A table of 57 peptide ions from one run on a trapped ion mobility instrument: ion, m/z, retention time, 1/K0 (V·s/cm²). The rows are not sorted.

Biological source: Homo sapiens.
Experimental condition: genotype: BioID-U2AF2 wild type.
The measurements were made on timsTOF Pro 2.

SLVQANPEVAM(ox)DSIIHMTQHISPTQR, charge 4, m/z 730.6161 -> 1/K0 1.009, RT 75.2 min
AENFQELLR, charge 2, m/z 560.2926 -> 1/K0 0.930, RT 62.6 min
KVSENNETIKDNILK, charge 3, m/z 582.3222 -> 1/K0 0.927, RT 37.6 min
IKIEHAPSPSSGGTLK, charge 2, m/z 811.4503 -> 1/K0 1.079, RT 35.2 min
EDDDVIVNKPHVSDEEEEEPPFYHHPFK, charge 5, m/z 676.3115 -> 1/K0 0.971, RT 58.5 min
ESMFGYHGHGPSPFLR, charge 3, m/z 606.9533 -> 1/K0 0.910, RT 59.0 min
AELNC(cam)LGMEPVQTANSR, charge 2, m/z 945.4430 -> 1/K0 1.154, RT 60.1 min
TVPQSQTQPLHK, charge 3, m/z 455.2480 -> 1/K0 0.747, RT 29.9 min
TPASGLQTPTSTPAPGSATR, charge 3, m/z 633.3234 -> 1/K0 0.980, RT 46.5 min
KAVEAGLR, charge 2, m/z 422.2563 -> 1/K0 0.818, RT 42.7 min
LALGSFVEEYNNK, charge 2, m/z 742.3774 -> 1/K0 1.038, RT 71.6 min
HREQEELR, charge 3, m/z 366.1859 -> 1/K0 0.734, RT 42.6 min
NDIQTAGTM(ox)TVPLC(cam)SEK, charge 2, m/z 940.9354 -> 1/K0 1.142, RT 52.7 min
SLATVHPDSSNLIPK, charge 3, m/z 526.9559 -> 1/K0 0.896, RT 56.3 min
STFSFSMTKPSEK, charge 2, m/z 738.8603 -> 1/K0 1.063, RT 51.2 min
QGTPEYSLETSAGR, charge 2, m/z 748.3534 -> 1/K0 1.018, RT 45.0 min
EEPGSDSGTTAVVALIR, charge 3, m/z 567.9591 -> 1/K0 0.885, RT 71.7 min
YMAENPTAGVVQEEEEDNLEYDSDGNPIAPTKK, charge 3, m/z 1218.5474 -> 1/K0 1.179, RT 71.4 min
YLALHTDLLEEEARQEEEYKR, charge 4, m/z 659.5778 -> 1/K0 0.906, RT 65.0 min
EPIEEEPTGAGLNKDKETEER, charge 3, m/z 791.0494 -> 1/K0 1.002, RT 36.5 min
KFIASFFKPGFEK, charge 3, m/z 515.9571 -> 1/K0 0.886, RT 61.7 min
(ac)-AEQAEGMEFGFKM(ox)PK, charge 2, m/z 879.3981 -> 1/K0 1.111, RT 55.6 min
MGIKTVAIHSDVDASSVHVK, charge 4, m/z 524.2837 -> 1/K0 0.884, RT 50.8 min
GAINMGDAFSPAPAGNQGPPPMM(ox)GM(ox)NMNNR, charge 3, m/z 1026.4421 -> 1/K0 1.045, RT 69.5 min
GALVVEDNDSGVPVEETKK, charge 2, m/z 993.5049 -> 1/K0 1.208, RT 50.6 min
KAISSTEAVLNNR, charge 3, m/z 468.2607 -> 1/K0 0.829, RT 34.4 min
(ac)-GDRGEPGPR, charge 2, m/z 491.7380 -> 1/K0 0.851, RT 32.4 min
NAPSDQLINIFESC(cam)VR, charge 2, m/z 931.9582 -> 1/K0 1.152, RT 90.0 min
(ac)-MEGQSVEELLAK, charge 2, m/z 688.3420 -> 1/K0 1.039, RT 84.5 min
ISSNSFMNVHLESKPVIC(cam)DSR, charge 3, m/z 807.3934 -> 1/K0 0.989, RT 62.2 min
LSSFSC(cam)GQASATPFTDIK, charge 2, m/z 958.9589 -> 1/K0 1.178, RT 68.3 min
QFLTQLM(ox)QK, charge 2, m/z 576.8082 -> 1/K0 0.940, RT 54.4 min
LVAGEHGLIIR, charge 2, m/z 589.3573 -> 1/K0 0.981, RT 49.2 min
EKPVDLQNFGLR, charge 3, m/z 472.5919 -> 1/K0 0.805, RT 60.6 min
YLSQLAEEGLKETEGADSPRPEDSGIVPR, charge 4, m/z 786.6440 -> 1/K0 1.038, RT 71.9 min
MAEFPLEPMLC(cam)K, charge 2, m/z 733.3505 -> 1/K0 1.023, RT 82.8 min
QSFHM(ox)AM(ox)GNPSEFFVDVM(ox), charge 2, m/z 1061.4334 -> 1/K0 1.199, RT 74.9 min
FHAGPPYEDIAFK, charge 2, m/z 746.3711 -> 1/K0 1.039, RT 61.2 min
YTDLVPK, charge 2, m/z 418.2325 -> 1/K0 0.797, RT 42.3 min
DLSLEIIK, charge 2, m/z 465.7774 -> 1/K0 0.857, RT 73.4 min
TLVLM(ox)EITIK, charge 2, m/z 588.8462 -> 1/K0 0.917, RT 73.1 min
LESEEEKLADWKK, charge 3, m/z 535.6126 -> 1/K0 0.854, RT 42.2 min
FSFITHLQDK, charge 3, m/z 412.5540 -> 1/K0 0.777, RT 58.4 min
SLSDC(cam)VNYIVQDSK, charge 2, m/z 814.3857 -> 1/K0 1.079, RT 67.6 min
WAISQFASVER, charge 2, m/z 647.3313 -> 1/K0 0.945, RT 71.4 min
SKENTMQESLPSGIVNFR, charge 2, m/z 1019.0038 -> 1/K0 1.193, RT 67.3 min
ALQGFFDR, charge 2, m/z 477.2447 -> 1/K0 0.852, RT 59.4 min
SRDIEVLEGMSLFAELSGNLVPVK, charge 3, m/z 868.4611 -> 1/K0 0.997, RT 104.0 min
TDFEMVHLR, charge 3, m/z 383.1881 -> 1/K0 0.752, RT 56.7 min
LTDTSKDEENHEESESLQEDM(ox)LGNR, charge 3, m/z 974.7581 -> 1/K0 1.039, RT 39.8 min
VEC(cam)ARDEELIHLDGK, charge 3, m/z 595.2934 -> 1/K0 0.896, RT 47.7 min
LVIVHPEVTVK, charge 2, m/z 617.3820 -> 1/K0 0.999, RT 54.7 min
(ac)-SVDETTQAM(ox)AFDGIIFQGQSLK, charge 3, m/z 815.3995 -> 1/K0 1.066, RT 89.4 min
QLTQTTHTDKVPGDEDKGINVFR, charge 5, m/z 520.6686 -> 1/K0 0.909, RT 49.2 min
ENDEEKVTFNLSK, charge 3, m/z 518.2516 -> 1/K0 0.828, RT 49.0 min
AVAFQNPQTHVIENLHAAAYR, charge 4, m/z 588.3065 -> 1/K0 0.893, RT 60.7 min
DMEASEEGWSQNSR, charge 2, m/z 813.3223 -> 1/K0 1.039, RT 44.9 min